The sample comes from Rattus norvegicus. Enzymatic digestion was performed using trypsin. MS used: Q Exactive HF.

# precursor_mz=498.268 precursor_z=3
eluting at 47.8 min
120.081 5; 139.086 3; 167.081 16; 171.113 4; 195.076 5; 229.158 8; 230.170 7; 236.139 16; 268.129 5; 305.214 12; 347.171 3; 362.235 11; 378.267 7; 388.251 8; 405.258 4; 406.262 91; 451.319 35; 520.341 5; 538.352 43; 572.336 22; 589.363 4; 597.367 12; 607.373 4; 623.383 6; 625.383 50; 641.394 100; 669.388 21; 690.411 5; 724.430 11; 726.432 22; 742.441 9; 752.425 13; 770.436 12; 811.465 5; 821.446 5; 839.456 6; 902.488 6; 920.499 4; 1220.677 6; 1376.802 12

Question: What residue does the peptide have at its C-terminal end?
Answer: K, lysine.

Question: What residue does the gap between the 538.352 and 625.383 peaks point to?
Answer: The spacing comes out at 87.031. That corresponds to serine (S), residue mass 87.032.

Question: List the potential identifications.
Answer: (tmtpro)-TPS(ph)PTSSK(tmtpro) (confidence 99%)

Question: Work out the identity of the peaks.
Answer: b1 at 406.262, y3 at 625.383, y2 at 538.352, y1 at 451.319, y4 at 726.432, b3-H3PO4 at 572.336, b4-H3PO4 at 669.388, b5-H3PO4 at 770.436, whole tag at 305.214, a1 at 378.267, y2-H2O at 520.341, y3-H2O at 607.373